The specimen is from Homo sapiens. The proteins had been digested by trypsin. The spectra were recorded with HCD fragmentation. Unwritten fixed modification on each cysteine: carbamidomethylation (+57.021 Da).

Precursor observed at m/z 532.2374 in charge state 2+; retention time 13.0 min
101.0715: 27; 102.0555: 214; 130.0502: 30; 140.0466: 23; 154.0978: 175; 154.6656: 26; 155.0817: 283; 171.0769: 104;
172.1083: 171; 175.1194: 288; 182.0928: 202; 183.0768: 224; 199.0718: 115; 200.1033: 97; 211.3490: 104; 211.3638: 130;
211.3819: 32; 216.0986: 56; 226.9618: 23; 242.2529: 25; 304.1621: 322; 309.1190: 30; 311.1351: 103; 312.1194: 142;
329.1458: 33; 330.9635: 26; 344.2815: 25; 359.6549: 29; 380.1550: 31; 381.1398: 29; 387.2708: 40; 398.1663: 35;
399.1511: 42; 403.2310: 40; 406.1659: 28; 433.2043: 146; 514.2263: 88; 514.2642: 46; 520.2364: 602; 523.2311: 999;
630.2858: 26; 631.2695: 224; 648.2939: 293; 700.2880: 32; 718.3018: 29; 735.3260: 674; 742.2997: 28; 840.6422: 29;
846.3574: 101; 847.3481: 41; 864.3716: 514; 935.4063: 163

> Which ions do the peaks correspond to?
175.1194 -> y1, 304.1621 -> y2, 433.2043 -> y3, 520.2364 -> y4, 648.2939 -> y5, 735.3260 -> y6, 864.3716 -> y7, 935.4063 -> y8, 200.1033 -> b2, 329.1458 -> b3, 631.2695 -> b6, 630.2858 -> y5-H2O, 718.3018 -> y6-NH3, 359.6549 -> y6-NH3 2+, 846.3574 -> y7-H2O, 847.3481 -> y7-NH3, 182.0928 -> b2-H2O, 183.0768 -> b2-NH3, 311.1351 -> b3-H2O, 312.1194 -> b3-NH3, 398.1663 -> b4-H2O, 399.1511 -> b4-NH3, 742.2997 -> b7-H2O, 101.0715 -> a1, 172.1083 -> a2, 523.2311 -> precursor-H2O 2+, 216.0986 -> int SQ, 102.0555 -> imm. E

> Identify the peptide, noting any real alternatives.
#1 QAESQSQ(+0.98)ER (prob. 0.99)

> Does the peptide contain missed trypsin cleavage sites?
Count: 0.